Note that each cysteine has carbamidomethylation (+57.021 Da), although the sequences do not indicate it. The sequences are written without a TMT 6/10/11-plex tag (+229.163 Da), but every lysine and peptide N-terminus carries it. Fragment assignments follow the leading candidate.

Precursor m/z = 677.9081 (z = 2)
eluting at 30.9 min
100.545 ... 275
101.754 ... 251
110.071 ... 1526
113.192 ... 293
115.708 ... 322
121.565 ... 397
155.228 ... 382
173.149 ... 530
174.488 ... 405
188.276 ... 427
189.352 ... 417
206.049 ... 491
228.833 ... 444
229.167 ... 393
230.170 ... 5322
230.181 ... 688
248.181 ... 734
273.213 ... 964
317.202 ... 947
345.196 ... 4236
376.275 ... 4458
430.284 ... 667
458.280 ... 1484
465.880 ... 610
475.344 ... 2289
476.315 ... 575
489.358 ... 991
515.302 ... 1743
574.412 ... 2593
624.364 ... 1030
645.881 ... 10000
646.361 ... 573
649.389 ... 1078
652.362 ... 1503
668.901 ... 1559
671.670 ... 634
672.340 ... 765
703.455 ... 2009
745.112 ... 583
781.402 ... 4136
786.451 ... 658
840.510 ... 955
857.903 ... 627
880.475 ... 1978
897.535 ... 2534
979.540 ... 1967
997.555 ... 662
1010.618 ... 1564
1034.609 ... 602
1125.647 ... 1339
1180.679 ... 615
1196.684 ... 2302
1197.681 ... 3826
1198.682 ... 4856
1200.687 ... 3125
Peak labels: 376.28 is y1 | 475.34 is y2 | 574.41 is y3 | 703.46 is y4 | 840.51 is y5 | 897.54 is y6 | 1010.62 is y7 | 345.20 is b1 | 458.28 is b2 | 515.30 is b3 | 652.36 is b4 | 781.40 is b5 | 880.48 is b6 | 979.54 is b7 | 317.20 is a1 | 430.28 is a2 | 624.36 is a4 | 668.90 is prec-H2O++ | 110.07 is immonium H | 230.17 is intact tag
Best match: DIGHEVVK, probability 99%
Modifications: only the fixed ones
Explained intensity: 52%
Cleavages seen: 7 of 7
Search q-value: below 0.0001
Species: Felis catus
Precursor neutral mass: 1353.802 Da
Order taken from the database: none

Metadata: The sample was obtained from Felis catus. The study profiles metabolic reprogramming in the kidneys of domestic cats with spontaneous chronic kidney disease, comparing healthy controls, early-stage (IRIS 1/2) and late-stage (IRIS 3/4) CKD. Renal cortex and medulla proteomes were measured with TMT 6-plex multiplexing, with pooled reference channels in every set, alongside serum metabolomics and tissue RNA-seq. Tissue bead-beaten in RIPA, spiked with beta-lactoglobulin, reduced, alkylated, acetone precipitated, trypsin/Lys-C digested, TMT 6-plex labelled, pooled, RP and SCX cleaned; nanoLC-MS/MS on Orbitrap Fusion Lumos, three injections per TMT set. The sample was digested using trypsin. The measurements were made on Orbitrap Fusion Lumos.